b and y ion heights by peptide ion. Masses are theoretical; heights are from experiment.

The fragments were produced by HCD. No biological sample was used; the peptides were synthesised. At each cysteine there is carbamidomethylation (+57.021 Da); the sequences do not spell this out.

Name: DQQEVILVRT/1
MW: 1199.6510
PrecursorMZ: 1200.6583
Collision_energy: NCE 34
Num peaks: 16
244.093 120 b2+
276.167 90 y2+
372.151 200 b3+
375.235 80 y3+
488.319 70 y4+
501.194 679 b4+
600.262 579 b5+
601.403 70 y5+
700.472 290 y6+
713.346 290 b6+
826.430 130 b7+
829.514 40 y7+
925.499 50 b8+
957.573 40 y8+
1081.600 170 b9+
1085.631 999 y9+

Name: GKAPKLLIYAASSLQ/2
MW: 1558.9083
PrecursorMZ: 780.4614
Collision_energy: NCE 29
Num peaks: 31
147.076 999 y1+
186.124 200 b2+
257.161 130 b3+
260.160 589 y2+
347.193 100 y3+
354.214 20 b4+
434.225 140 y4+
482.309 40 b5+
492.816 50 b9++
505.262 90 y5+
528.334 220 b10++
563.853 350 b11++
576.299 70 y6+
595.393 80 b6+
607.369 110 b12++
650.885 120 b13++
652.385 30 y12++
687.903 10 y13++
707.427 80 b14++
708.477 150 b7+
739.362 90 y7+
821.561 270 b8+
852.446 20 y8+
984.624 160 b9+
1055.661 180 b10+
1126.698 210 b11+
1213.730 140 b12+
1300.762 160 b13+
1303.762 50 y12+
1374.799 30 y13+
1413.846 160 b14+

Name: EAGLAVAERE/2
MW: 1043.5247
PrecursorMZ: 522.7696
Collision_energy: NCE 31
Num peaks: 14
148.060 20 y1+
201.087 100 b2+
258.108 190 b3+
304.162 60 y2+
371.193 60 b4+
433.204 100 y3+
442.230 40 b5+
504.241 679 y4+
541.298 10 b6+
603.310 679 y5+
674.347 999 y6+
787.431 70 y7+
844.452 290 y8+
915.489 20 y9+

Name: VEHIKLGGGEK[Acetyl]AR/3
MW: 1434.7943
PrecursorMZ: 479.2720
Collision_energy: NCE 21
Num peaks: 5
229.118 10 b2+
446.256 20 b9++
479.277 999 y9++
535.819 20 y10++
604.349 60 y11++

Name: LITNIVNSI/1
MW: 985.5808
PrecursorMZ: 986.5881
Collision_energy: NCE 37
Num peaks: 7
219.134 81 y2+
227.175 999 b2+
328.223 338 b3+
333.177 48 y3+
442.266 693 b4+
555.350 306 b5+
654.419 32 b6+

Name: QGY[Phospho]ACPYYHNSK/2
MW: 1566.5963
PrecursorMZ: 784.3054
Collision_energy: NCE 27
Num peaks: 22
147.113 40 y1+
186.087 20 b2+
234.145 70 y2+
348.188 150 y3+
429.117 80 b3+
454.717 20 y7++
485.247 250 y4+
500.154 240 b4+
534.732 50 y8++
570.251 30 y9++
648.310 200 y5+
660.185 60 b5+
691.765 50 y10++
711.253 50 b11++
720.276 70 y11++
811.373 80 y6+
908.426 999 y7+
920.301 30 b7+
1068.457 170 y8+
1139.494 110 y9+
1382.524 20 y10+
1421.498 20 b11+

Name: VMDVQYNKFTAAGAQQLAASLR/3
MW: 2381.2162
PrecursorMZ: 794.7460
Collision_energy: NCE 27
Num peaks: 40
175.119 200 y1+
231.116 200 b2+
288.203 133 y2+
346.143 533 b3+
375.235 355 y3+
443.759 89 y8++
445.212 200 b4+
446.272 599 y4+
517.309 932 y5+
543.307 89 y11++
573.270 289 b5+
613.797 67 b10++
630.393 999 y6+
649.316 89 b11++
684.834 89 b12++
713.345 111 b13++
736.333 111 b6+
758.452 888 y7+
812.893 111 b15++
823.952 89 y16++
850.376 67 b7+
876.922 155 b16++
886.510 821 y8+
905.484 266 y17++
933.464 133 b17++
957.548 289 y9+
969.513 289 y18++
978.471 89 b8+
1014.569 955 y10+
1019.047 133 y19++
1076.561 511 y20++
1085.606 355 y11+
1125.540 178 b9+
1156.643 244 y12+
1226.587 111 b10+
1257.691 200 y13+
1297.625 178 b11+
1368.662 155 b12+
1404.759 89 y14+
1496.720 67 b14+

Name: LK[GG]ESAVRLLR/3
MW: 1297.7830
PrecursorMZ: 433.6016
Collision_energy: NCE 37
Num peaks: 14
175.119 230 y1+
243.140 20 b3++
288.203 30 y2+
328.732 10 y5++
356.229 10 b2+
364.250 30 y6++
401.287 70 y3+
407.767 360 y7++
472.288 999 y8++
593.357 490 y9++
814.526 20 y7+
898.510 10 b7+
943.568 10 y8+
1011.595 20 b8+